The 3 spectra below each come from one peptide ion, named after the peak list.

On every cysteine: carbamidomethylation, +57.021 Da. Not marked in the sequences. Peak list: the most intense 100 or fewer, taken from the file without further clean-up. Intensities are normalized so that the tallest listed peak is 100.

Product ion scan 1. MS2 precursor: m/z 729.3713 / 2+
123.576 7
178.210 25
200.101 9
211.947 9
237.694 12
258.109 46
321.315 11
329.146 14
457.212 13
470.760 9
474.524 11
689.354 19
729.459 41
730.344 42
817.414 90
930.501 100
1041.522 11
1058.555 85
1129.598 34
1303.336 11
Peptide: AADAAQIQSQAIDR
ID confidence: probable, 90%
Alternatives: none close
Precursor error: +0.7 ppm
Order not shown by the fragments: A1-D3, S9-R14
Peaks accounted for:
200.101,internal AQ
258.109,b(3)
329.146,b(4)
689.354,y(6)
817.414,y(7)
930.501,y(8)
1041.522,y(9)-NH3
1058.555,y(9)
1129.598,y(10)

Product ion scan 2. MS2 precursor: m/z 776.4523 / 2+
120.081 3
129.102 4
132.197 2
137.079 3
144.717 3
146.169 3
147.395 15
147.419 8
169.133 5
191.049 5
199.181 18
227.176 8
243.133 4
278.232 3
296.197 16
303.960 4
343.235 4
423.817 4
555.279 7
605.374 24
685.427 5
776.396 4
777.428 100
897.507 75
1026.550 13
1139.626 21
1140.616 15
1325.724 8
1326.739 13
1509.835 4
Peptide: LLSVLEPDVKDPVK
ID confidence: probable, 90%
Alternatives: none close
Precursor error: -1.2 ppm
Order not shown by the fragments: S3-V4, P7-D8, V9-D11, P12-K14
Peaks accounted for:
129.102,y(1)-H2O
199.181,a(2)
227.176,b(2)
243.133,internal LE
296.197,b(3)-H2O
343.235,y(3)
555.279,internal PDVKD
685.427,y(6)
897.507,y(8)
1026.550,y(9)
1139.626,y(10)
1325.724,y(12)

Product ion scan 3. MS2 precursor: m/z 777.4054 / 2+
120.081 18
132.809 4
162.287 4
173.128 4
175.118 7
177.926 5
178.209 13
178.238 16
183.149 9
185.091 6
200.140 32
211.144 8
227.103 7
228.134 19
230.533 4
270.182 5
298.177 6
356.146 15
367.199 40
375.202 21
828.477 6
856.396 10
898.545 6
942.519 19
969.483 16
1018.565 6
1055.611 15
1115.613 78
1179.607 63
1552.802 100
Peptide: NLFPILYLM(+15.99)EER
ID confidence: probable, 90%
Alternatives: none close
Precursor error: +0.2 ppm
Order not shown by the fragments: N1-L2, P4-I5, Y7-E11
Peaks accounted for:
120.081,imm(F)
175.118,y(1)
200.140,a(2)
228.134,b(2)
375.202,b(3)
856.396,y(6)
969.483,y(7)
1115.613,y(9)-CH4SO
1179.607,y(9)

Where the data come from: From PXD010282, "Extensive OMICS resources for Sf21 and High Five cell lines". The study's record names Spodoptera frugiperda and Trichoplusia ni. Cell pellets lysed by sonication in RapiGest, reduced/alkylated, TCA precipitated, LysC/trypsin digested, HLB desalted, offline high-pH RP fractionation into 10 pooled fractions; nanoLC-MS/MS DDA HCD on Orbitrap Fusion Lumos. The protease here was trypsin. Note that fragments of known charge are reported as if singly charged.